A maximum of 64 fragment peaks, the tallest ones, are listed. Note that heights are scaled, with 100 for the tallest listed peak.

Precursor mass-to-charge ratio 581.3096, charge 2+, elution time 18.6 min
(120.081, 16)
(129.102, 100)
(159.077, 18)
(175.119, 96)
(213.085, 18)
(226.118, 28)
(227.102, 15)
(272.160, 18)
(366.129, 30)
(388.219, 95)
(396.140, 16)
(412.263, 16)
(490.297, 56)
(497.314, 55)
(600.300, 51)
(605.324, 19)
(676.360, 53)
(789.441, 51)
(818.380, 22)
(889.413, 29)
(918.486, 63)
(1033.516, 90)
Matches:
#1 KDELADTTLR - 0.99
Molecular formula: C48H84N14O19 | Theoretical neutral mass: 1160.6037 Da | Error: +0.8 ppm | Share of listed intensity explained: 49% | Cleavages seen: 7 of 9
Ions assigned: y1 175.119, y9 1033.516, y8 918.486, y4 490.297, y6 676.360, y7 789.441, b2-H2O 226.118, y5 605.324, b2-NH3 227.102

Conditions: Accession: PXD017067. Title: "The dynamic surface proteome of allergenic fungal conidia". Conditions of this sample: material: resting conidia. Digestion enzyme: trypsin. Instrument for these spectra: Q Exactive.